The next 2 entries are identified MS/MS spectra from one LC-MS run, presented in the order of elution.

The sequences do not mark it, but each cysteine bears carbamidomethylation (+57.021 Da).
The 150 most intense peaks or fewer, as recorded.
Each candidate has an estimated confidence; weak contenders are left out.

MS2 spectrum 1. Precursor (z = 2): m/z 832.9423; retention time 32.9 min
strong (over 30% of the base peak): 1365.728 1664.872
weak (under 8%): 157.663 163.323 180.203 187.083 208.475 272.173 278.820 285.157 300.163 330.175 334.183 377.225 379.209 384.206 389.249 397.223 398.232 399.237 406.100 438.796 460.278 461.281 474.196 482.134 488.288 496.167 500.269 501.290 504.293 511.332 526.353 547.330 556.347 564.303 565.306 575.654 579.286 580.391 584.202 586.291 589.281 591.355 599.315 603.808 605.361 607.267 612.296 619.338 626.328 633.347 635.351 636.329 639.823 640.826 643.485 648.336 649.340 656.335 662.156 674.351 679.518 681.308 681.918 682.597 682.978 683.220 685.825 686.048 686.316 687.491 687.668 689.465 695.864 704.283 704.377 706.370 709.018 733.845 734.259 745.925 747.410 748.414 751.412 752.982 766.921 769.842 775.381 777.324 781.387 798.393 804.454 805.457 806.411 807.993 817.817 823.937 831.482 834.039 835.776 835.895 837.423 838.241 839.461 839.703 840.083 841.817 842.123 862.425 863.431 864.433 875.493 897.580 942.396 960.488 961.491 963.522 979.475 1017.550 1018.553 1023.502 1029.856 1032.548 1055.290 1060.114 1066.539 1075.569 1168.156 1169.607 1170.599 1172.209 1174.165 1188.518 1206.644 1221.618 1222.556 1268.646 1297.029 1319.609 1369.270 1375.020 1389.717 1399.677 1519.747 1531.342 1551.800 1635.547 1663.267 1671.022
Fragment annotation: y4+ = 460.278; y6+ +GM = 648.336; y7+ +V = 747.410; y8+ +D = 862.425; y9+ +V = 961.491; y10+ +A = 1032.548; y11+ +H = 1169.607; y12+ +V = 1268.646; y13+ +P = 1365.728; y14+ +W = 1551.800; b3+ +LWP = 397.223; b5+ +VH = 633.347; b6+ +A = 704.377; b9+ +VDV = 1017.550; b13+ = 1389.717; y12-NH3++ = 626.328; y13-H2O++ = 674.351; b3-H2O+ = 379.209; b9-H2O++ = 500.269; a2+ = 272.173; a5+ = 605.361; precursor-H2O++ = 823.937; PVHAV internal = 504.293; y4+ M+1 = 461.281; y7+ M+1 = 748.414; b9+ M+1 = 1018.553
Candidate peptides: {"LWPVHAVDVGMALEK": "almost certain"}
PTMs: none | Chemical formula: C77H121N19O20S | Theoretical neutral mass: 1663.8756 Da | Cleavages seen: 11 of 14 | Species: Periconia digitata

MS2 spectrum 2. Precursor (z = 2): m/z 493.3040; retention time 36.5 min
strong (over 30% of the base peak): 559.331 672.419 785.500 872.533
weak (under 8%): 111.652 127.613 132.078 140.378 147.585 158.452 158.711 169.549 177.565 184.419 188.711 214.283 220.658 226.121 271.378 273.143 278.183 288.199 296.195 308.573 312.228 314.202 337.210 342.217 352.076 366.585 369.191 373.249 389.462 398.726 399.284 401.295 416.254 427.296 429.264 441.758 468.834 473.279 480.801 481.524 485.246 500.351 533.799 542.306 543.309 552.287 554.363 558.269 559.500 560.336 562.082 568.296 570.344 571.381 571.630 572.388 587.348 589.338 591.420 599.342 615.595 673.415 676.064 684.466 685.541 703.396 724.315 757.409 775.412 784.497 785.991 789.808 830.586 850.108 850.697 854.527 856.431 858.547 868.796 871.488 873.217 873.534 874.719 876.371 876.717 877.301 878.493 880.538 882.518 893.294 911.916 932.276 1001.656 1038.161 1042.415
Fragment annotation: y3+ +VVR = 373.249; y4+ +W = 559.331; y5+ +I = 672.419; y6+ +L = 785.500; y7+ +S = 872.533; b3+ +ISL = 314.202; b4+ +I = 427.296; y4-NH3+ = 542.306; y7-H2O+ = 854.527; b3-H2O+ = 296.195; y4-NH3+ M+1 = 543.309; y4+ M+1 = 560.336; y7+ M+1 = 873.534
Candidate peptides: {"ISLIWVVR": "almost certain"}
PTMs: none | Chemical formula: C48H80N12O10 | Theoretical neutral mass: 984.6120 Da | Cleavages seen: 5 of 7 | Species: Periconia digitata

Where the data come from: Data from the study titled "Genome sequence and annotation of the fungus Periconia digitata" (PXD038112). Source species: Periconia digitata. Sample details: strain: Y3 (CNCM I-4278); material: mycelium. The digestion used trypsin. Run on timsTOF Pro.